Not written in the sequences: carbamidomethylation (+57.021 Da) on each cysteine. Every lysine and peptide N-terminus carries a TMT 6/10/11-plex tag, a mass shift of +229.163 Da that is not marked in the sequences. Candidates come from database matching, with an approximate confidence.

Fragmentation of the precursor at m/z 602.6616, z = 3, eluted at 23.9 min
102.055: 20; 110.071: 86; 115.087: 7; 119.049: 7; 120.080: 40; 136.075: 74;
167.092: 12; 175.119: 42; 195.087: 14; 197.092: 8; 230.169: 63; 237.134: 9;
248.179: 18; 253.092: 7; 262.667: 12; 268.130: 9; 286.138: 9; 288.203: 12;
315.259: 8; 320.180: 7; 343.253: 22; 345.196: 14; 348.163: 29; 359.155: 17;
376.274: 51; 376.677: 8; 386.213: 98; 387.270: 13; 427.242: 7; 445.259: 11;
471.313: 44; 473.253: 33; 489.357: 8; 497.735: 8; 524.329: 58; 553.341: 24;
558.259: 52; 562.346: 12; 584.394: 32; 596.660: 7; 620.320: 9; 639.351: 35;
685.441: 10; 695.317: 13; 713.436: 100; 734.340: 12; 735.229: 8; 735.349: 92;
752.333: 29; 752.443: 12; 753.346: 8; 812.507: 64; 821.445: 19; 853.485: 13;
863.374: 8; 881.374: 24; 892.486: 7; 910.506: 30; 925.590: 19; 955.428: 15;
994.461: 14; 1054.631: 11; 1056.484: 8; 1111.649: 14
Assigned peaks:
| m/z | ion |
|---|---|
| 175.119 | y1 +R |
| 386.213 | y4 +GPG |
| 558.259 | y6 +GD |
| 695.317 | y7 +H |
| 348.163 | y7^2 |
| 752.333 | y8 +G |
| 376.677 | y8^2 |
| 881.374 | y9 +E |
| 994.461 | y10 +L |
| 497.735 | y10^2 |
| 343.253 | b1 +L |
| 471.313 | b2 +Q |
| 584.394 | b3 +L |
| 713.436 | b4 +E |
| 812.507 | b5 +V |
| 925.590 | b6 +L |
| 1054.631 | b7 +E |
| 1111.649 | b8 +G |
| 734.340 | y8-H2O |
| 863.374 | y9-H2O |
| 315.259 | a1 |
| 685.441 | a4 |
| 596.660 | precursor-H2O^3 |
| 167.092 | internal-GH-CO |
| 195.087 | internal-GH |
| 102.055 | imm(E) |
| 110.071 | imm(H) |
| 230.169 | tag ion |
Interpretation: LQLEVLEGHGDGPGR 99%
Elemental formula: C75[13C]4H129N22[15N]O25; Calculated mass: 1804.9635 Da; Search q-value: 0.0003; From protein: Acyl-coenzyme A thioesterase 1 (LOC428872, A0A8V0ZG55); Residues: 152-166; Neutral mass: 1804.963 Da
Further peaks fit a co-eluting peptide: DQFDYGTLDHVIR, 3+, precursor 603.31. Ions: y2 288.203, y3 387.270, b2 473.253, y4 524.329, b3 620.320, y5 639.351, b4 735.349, y6 752.443, y7 853.485, y8 910.506, b6 955.428, b7 1056.484

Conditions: Taxon: Gallus gallus. Recorded for this sample: strain: specific-pathogen-free chicken; material: bursa of Fabricius; fraction: 8. Protein digestion was performed with trypsin. The spectra come from Q Exactive Plus, and fragmentation was by HCD.